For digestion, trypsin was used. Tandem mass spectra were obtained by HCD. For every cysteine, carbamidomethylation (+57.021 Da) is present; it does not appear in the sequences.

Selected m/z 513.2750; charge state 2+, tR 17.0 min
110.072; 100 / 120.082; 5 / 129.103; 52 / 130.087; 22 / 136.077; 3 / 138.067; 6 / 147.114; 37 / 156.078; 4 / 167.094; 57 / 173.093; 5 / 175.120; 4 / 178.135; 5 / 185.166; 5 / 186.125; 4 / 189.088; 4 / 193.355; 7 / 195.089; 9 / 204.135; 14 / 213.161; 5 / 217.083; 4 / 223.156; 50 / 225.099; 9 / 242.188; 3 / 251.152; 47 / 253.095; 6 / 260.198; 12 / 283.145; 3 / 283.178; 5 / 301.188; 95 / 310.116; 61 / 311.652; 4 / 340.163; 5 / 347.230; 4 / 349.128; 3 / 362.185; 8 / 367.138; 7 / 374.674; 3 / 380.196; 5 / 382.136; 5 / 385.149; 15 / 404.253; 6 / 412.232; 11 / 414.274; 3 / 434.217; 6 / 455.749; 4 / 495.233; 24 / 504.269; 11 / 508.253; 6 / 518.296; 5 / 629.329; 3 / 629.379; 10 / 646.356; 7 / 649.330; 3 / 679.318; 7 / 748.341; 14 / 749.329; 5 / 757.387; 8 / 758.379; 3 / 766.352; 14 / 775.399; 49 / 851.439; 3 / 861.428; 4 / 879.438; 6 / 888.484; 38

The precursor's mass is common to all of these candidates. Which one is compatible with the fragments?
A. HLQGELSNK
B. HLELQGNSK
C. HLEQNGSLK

Pick C, HLEQNGSLK. For the b and y ions, the match counts are 6 for A, 7 for B and 16 for C.

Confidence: 99%
Identified fragments: {"immonium H": 110.07, "y1-H2O+": 129.10, "a2+": 223.16, "y7+": 775.40, "b2+": 251.15, "y8+": 888.48, "y1+": 147.11, "y1-NH3+": 130.09, "b7+": 766.35, "b7-H2O+": 748.34, "y2+": 260.20, "prec-H2O++": 504.27, "y7-H2O+": 757.39, "b3-H2O+": 362.19, "y6+": 646.36, "b6+": 679.32, "y4+": 404.25, "b4+": 508.25, "b8+": 879.44, "y5+": 518.30, "b7-NH3+": 749.33, "b3+": 380.20, "b6++": 340.16, "y3+": 347.23, "b8-H2O+": 861.43, "b5++": 311.65, "a8+": 851.44, "b7-H2O++": 374.67, "y7-NH3+": 758.38, "y2-H2O+": 242.19, "y6-NH3+": 629.33}